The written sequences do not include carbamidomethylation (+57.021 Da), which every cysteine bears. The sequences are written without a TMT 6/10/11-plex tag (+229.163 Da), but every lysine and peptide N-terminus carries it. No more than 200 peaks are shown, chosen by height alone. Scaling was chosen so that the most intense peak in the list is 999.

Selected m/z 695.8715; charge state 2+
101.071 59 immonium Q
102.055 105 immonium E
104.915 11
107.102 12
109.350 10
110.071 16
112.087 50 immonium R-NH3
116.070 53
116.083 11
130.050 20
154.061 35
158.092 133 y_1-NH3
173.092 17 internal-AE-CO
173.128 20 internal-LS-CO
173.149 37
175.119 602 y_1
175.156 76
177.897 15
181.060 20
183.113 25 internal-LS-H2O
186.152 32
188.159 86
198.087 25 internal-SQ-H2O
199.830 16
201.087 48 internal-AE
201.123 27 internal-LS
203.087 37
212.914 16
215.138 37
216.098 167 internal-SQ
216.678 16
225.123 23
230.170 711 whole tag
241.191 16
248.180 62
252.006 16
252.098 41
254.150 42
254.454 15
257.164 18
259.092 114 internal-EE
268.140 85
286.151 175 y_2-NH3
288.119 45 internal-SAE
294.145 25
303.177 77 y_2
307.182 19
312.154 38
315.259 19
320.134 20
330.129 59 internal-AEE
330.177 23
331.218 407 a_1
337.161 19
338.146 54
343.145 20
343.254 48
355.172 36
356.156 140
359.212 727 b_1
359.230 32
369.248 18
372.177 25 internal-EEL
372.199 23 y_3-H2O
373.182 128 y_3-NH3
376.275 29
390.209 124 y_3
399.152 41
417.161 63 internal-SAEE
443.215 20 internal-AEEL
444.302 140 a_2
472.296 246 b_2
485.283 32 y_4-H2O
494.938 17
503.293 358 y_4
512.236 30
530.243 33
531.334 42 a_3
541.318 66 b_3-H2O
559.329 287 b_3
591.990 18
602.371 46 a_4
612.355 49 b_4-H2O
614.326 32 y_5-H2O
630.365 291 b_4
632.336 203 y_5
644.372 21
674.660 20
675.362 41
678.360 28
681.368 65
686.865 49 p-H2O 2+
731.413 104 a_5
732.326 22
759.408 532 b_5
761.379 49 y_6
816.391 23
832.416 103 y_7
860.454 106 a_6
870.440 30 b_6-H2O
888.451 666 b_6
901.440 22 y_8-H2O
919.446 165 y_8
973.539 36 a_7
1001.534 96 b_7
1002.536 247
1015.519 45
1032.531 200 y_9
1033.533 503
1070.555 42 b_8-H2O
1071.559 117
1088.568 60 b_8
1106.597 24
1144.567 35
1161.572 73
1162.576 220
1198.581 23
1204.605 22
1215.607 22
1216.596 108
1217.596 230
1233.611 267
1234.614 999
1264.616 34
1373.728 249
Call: ELSAEELSQR (confidence 99%)
Mods: only the fixed ones; Molecular formula: C55[13C]4H100N15[15N]O22; Share of listed intensity explained: 62%; Backbone bonds with an ion: 9 of 9; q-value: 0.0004; Source protein: Eukaryotic translation initiation factor 4 gamma 3 (Eif4g3, Q80XI3); Residues: 1414-1423; Neutral mass: 1389.728 Da; Stretches of unproven order: none

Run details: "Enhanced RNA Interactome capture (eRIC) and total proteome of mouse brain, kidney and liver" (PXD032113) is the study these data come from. Sample source (organism): Mus musculus. Organ cryosections UV-crosslinked (254 nm) or not, lysed, poly(A) RNPs captured on LNA2.T beads and RNase-eluted; SP3 digestion, TMT10plex labelling, high-pH fractionation; nano-LC C18 on Orbitrap Fusion Lumos, positive DDA. Sample conditions: strain: C57BL/6J; genotype: wild type. Digestion was done with trypsin. MS/MS acquired on Orbitrap Fusion Lumos.